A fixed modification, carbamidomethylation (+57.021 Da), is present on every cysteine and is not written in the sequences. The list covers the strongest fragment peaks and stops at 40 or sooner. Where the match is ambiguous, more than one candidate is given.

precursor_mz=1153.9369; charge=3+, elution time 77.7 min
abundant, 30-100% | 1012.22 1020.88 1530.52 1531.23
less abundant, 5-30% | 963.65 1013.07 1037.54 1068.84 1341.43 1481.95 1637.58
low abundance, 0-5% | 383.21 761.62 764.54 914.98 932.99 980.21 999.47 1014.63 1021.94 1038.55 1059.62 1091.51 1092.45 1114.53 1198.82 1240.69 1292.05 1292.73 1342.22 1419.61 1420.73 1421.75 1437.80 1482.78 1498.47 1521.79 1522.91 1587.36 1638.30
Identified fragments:
y6: 764.54
y16(2+): 914.98
y17(2+): 963.65
y18(2+): 1012.22
y27(3+): 1020.88
y19-H2O(2+): 1059.62
y19(2+): 1068.84
y9: 1091.51
y9 M+1: 1092.45
y21(2+): 1198.82
y23(2+): 1341.43
b13: 1437.80
y26(2+): 1481.95
y13: 1521.79
y27(2+): 1530.52
y29(2+): 1637.58
Likeliest peptide: SVTLPPAIVWMELPPPPLPIGYPDDNEVM(ox)KK
Certainty: fairly high, 90%
PTMs: oxidation on M29 | Chemical formula: C161H251N35O45S2 | Theoretical neutral mass: 3458.7870 Da | Share of listed intensity explained: 68% | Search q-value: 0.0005 | Protein match: FLA1-binding protein (TCDM_03241, V5B409) | Protein's organism: Trypanosoma cruzi | Neutral mass: 3458.789 Da | Residues the ladder does not order: S1-V2, T3-L4, P6-I8, V9-W10, M11-E12, P16-L18, P19-Y22, P23-D25, N26-K31

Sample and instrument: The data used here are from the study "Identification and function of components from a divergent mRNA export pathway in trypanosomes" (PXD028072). Species of origin: Trypanosoma cruzi Dm28c. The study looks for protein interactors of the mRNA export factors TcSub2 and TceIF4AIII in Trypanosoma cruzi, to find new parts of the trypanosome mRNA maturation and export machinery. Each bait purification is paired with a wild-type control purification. Protease used: trypsin. Acquired on LTQ Orbitrap XL ETD. The fragment scans are low resolution (about ±0.5 m/z).